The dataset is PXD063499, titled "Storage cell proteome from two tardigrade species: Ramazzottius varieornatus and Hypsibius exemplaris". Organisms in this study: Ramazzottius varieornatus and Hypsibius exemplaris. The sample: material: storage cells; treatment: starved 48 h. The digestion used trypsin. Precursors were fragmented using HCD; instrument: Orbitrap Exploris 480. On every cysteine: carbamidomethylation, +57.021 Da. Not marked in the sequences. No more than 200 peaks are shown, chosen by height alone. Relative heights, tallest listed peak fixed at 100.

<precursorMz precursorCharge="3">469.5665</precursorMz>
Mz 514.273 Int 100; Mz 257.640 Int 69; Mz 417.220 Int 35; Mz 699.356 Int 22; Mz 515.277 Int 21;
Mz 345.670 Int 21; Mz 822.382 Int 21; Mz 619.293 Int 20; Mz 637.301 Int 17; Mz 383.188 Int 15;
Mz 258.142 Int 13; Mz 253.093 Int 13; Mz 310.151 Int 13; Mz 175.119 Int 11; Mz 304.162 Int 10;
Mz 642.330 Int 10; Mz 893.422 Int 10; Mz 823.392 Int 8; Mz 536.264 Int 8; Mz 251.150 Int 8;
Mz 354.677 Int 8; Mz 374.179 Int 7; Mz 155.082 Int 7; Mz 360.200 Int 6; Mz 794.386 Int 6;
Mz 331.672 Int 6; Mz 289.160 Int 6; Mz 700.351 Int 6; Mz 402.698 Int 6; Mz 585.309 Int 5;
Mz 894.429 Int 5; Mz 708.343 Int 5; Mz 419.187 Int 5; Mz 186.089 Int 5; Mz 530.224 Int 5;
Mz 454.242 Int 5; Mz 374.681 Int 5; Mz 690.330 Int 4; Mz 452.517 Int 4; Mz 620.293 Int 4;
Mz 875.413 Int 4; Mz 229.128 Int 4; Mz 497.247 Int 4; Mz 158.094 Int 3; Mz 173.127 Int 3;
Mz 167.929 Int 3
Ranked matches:
1. LHGGGGGTAGGAPGAGGR	near certain, 99%
Molecular formula: C56H91N23O20
Theoretical neutral mass: 1405.6811 Da
Mass error: -2.4 ppm
Intensity explained: 88%
Backbone bonds with an ion: 11 of 17
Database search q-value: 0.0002
Source protein: HSP70-11 (RvY_12682-1, A0A1D1VMB6)
Residues: 608-625
Taxon: Ramazzottius varieornatus
Measured neutral mass: 1405.678 Da
Residues the ladder does not order: L1-H2
Marked peaks: 514.273 = y6, 257.640 = y6^2, 417.220 = y5, 699.356 = y9, 515.277 = y6 13C, 345.670 = b9-H2O^2, 822.382 = b11, 619.293 = b8-H2O, 637.301 = b8, 383.188 = b10^2, 258.142 = y6^2 13C, 310.151 = b8-H2O^2, 175.119 = y1, 642.330 = y8, 893.422 = b12, 823.392 = b11 13C, 536.264 = b7, 251.150 = b2, 354.677 = b9^2, 374.179 = b10-H2O^2, 155.082 = int(PG), 360.200 = y4, 794.386 = a11, 289.160 = y3, 585.309 = y7, 894.429 = b12 13C, 708.343 = b9, 186.089 = int(AGG), 374.681 = b10-H2O^2 13C, 690.330 = b9-H2O, 620.293 = b8-H2O 13C, 875.413 = b12-H2O, 497.247 = y6-NH3, 158.094 = y1-NH3